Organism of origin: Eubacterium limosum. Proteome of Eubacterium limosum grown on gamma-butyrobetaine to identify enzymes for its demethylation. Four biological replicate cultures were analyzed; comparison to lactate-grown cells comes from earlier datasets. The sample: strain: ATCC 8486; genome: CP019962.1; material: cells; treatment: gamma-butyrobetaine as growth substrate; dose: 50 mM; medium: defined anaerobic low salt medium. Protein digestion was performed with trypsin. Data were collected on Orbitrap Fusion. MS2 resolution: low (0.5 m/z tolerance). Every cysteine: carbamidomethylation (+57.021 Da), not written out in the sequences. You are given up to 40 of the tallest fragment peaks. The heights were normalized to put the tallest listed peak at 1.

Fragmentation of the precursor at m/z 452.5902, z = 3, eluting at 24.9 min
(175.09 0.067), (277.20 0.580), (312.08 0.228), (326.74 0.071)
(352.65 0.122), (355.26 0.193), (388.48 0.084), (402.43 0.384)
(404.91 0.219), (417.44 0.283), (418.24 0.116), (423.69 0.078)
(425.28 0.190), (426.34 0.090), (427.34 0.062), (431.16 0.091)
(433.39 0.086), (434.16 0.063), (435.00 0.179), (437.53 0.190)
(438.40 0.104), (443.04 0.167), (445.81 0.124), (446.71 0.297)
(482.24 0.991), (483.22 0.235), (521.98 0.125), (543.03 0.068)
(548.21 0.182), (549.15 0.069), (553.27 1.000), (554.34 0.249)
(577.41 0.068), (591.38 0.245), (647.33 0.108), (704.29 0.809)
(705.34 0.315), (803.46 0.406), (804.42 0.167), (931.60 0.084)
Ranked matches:
#1 RLYDVGVAGIHR (0.80)
#2 RIYDVGVAGIHR (0.20)
Leucine and isoleucine cannot be told apart here.
Assignments (first sequence): 553.27 is y5, 482.24 is y4, 704.29 is b6, 277.20 is y5++, 803.46 is b7, 402.43 is b7++, 705.34 is b6 iso1, 446.71 is precursor-H2O+++, 554.34 is y5 iso1, 591.38 is b11++ or y11-H2O++, 483.22 is y4 iso1, 312.08 is y2, 404.91 is y8++, 355.26 is y7++, 437.53 is b8++, 425.28 is y3, 548.21 is b4, 804.42 is b7 iso1, 352.65 is b6++, 647.33 is b5, 931.60 is b9, 326.74 is y6++, 549.15 is b4 iso1, 175.09 is y1